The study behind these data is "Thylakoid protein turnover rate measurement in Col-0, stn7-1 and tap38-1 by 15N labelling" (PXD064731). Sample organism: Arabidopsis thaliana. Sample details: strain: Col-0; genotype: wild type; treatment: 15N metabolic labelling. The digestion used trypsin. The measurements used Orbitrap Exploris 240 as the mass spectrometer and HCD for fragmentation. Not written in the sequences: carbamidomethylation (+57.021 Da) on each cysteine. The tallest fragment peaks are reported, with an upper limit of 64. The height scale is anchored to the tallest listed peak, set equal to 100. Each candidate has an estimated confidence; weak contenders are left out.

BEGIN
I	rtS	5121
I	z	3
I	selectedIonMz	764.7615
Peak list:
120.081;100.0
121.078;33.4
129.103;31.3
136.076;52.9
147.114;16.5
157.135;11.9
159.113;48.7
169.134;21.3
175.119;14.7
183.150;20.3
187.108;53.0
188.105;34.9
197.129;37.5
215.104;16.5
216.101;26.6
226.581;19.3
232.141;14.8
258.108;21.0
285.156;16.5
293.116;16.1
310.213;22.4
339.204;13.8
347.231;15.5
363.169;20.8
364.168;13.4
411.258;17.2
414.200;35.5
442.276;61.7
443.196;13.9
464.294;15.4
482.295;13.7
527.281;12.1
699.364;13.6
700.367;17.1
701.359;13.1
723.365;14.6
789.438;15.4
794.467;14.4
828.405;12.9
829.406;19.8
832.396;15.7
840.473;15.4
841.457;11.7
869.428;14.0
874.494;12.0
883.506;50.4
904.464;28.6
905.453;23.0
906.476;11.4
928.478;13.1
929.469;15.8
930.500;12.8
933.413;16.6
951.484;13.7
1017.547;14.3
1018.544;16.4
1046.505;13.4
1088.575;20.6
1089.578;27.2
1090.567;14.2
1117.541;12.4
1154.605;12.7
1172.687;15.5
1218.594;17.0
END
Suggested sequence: GVQEIPPNATIELDIELLSIK - 0.90
Modified residues: none; Chemical formula: C103H174N24O34; Monoisotopic mass: 2291.2624 Da; Precursor error: +0.1 ppm; Bond coverage: 7 of 20; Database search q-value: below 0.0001; Residues whose order the peaks leave open: G1-Q3, P6-A9, T10-I11, E12-L18, S19-I20
Peak assignments:
129.103 → a2
147.114 → y1
285.156 → b3
347.231 → y3
414.200 → b4
527.281 → b5
874.494 → y16-H2O^2
883.506 → y16^2
906.476 → b9
1172.687 → y10
Likely also present: SVYEPLQTGLIAIDSM[Oxidation]IPIGR/3 at m/z 763.75, with y1 175.119, b2 187.108, y2 232.141, y7 789.438, y8 904.464, y9 1017.547, b10 1088.575